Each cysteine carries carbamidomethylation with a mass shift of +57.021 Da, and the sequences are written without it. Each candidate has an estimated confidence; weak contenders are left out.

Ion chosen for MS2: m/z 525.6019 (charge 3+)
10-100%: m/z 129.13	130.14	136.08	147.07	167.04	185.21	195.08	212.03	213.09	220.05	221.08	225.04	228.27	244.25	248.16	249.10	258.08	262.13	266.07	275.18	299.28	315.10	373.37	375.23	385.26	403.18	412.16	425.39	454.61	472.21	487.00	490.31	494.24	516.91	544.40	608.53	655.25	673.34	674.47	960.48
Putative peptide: LVQHHSAEPSNLDK - 90%
Modified residues: none | Intensity explained: 42% | Cleavages seen: 6 of 13 | Taxon: Rattus norvegicus | Measured neutral mass: 1573.784 Da | Order not shown by the fragments: L1-V2, Q3-H5, S6-E8, P9-N11
Labelled peaks: y1-H2O (129.13), y1 (147.07), a2 (185.21), b2-H2O (195.08), b2 (213.09), y2 (262.13), y3 (375.23), y6-H2O (655.25), y6 (673.34), y6 13C (674.47), y9 (960.48)

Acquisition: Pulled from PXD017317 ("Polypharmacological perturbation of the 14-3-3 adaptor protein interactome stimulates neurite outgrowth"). Sampled organism(s): Rattus norvegicus. The sample: material: cortical neuron lysate; time: 7 days in vitro; extract: GST-14-3-3 epsilon pull-down. Enzymatic digestion was performed using trypsin. Run on Orbitrap Fusion. Expect fragment mass errors of up to 0.5 m/z.